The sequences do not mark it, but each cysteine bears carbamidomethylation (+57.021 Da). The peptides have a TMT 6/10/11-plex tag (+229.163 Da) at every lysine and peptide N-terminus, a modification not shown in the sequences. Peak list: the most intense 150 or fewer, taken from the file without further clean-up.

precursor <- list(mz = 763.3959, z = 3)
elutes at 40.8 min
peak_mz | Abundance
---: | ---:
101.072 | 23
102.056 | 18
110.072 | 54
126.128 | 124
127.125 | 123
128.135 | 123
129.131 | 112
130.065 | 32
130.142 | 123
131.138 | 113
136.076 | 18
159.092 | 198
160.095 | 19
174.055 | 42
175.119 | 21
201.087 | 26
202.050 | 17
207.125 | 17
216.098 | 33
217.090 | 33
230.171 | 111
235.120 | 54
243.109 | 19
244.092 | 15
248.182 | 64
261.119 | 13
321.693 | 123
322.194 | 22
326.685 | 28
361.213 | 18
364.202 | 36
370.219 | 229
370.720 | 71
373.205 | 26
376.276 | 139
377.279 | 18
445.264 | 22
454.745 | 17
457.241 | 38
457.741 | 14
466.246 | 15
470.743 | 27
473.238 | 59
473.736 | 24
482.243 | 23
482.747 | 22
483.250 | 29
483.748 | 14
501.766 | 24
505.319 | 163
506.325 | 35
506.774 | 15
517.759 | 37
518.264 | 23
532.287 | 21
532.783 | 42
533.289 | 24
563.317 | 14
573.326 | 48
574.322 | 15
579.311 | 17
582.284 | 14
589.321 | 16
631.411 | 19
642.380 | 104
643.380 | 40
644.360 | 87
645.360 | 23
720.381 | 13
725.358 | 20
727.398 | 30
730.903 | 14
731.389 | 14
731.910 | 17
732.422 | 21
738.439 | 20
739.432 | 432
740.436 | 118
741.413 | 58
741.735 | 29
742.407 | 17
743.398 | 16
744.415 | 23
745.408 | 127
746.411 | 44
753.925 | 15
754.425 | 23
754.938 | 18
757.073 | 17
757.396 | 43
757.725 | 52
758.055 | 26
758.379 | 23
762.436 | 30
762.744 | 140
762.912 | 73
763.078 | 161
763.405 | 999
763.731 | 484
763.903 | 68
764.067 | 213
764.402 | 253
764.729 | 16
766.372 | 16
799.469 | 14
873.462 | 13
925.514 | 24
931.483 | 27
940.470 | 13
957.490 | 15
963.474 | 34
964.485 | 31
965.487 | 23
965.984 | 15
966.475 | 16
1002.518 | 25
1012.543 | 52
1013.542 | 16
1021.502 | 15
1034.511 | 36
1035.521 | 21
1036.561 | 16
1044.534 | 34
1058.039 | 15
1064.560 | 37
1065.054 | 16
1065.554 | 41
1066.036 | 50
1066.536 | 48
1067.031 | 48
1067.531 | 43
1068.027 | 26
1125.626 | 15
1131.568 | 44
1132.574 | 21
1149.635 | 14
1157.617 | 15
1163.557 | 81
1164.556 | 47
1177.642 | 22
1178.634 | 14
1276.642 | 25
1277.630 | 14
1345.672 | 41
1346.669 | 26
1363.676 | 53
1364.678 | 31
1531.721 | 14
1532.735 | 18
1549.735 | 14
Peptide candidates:
- SGAQATW(diox)AELSWPHEK: 85%
Mods: dioxidation on W7
Share of listed intensity explained: 47%
Bond coverage: 13 of 15
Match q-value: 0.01
From protein: Hemopexin (Hpx, P20059)
Residues: 385-400
Precursor neutral mass: 2287.166 Da
Residues the ladder does not order: S1-A3
Marked peaks: imm Q = 101.072, imm E = 102.056, imm H = 110.072, tag reporter = 126.128, tag reporter = 127.125, tag reporter = 128.135, tag reporter = 129.131, tag reporter = 130.142, tag reporter = 131.138, imm W = 159.092, imm W M+1 = 160.095, int(AE) = 201.087, int(PH-CO) = 207.125, cleaved tag = 230.171, int(PH) = 235.120, y3 2+ = 321.693, y3 2+ M+1 = 322.194, y4-H2O 2+ = 361.213, y4 2+ = 370.219, y4 2+ M+1 = 370.720, y1 = 376.276, y1 M+1 = 377.279, b3 = 445.264, y5-NH3 2+ = 454.745, y2 = 505.319, y2 M+1 = 506.325, y6 2+ = 506.774, y7 2+ = 563.317, b4 = 573.326, y3 = 642.380, y3 M+1 = 643.380, b5 = 644.360, b5 M+1 = 645.360, b6-H2O = 727.398, y4 = 739.432, y4 M+1 = 740.436, b6 = 745.408, b6 M+1 = 746.411, precursor-H2O 3+ = 757.396, precursor-H2O 3+ M+1 = 757.725, precursor-H2O 3+ M+2 = 758.055, y5 = 925.514, b7 = 963.474, b7 M+1 = 964.485, b7 M+2 = 965.487, y6 = 1012.543, y6 M+1 = 1013.542, b8 = 1034.511, b8 M+1 = 1035.521, y7 = 1125.626, b9 = 1163.557, b9 M+1 = 1164.556, b10 = 1276.642, b11-H2O = 1345.672, b11-H2O M+1 = 1346.669, b11 = 1363.676, b11 M+1 = 1364.678, b12-NH3 = 1532.735, b12 = 1549.735

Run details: Sample from Rattus norvegicus. Sample details: material: adenohypophysis; multiplexed conditions: negative control and GnRH (gonadorelin) treated. Protein cleavage by trypsin. How were the spectra acquired? On Q Exactive HF, using HCD.